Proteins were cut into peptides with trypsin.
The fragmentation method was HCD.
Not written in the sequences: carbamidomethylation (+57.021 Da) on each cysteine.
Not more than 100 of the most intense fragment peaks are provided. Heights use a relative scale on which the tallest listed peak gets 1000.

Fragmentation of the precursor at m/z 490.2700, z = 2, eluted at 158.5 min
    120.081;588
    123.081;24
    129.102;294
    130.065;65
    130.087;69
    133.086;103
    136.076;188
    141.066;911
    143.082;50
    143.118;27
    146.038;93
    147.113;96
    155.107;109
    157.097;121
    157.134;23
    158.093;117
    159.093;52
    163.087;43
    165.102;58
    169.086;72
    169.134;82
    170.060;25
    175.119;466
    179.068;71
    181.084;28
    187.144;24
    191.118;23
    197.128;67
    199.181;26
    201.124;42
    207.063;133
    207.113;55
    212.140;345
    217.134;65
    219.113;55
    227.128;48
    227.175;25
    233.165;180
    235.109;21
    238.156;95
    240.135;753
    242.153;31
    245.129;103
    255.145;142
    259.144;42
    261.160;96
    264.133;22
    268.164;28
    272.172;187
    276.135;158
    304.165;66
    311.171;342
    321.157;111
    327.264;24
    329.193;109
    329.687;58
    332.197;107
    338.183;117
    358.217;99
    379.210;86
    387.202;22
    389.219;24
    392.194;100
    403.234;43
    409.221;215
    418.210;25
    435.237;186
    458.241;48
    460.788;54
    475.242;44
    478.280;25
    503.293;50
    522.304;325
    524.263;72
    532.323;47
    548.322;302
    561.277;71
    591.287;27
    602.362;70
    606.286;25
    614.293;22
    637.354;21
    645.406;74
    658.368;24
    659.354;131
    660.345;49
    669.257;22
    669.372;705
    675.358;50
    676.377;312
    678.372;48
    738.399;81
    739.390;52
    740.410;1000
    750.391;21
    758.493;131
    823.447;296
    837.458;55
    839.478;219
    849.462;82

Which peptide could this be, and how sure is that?
[Carbamyl]-PVAFLAYR (0.99)

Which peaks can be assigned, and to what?
mz,ion
175.119,y1 +R
338.183,y2 +Y
409.221,y3 +A
522.304,y4 +L
669.372,y5 +F
740.410,y6 +A
839.478,y7 +V
141.066,b1 +[Carbamyl]-P
240.135,b2 +V
311.171,b3 +A
458.241,b4 +F
158.093,y1-17
321.157,y2-17
392.194,y3-17
212.140,a2
191.118,int(AF-28)
207.113,int(AY-28)
219.113,int(AF)
233.165,int(FL-28)
235.109,int(AY)
261.160,int(FL)
332.197,int(AFL)
403.234,int(AFLA)
120.081,imm F
136.076,imm Y

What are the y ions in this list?
y1, y2, y3, y4, y5, y6 and y7.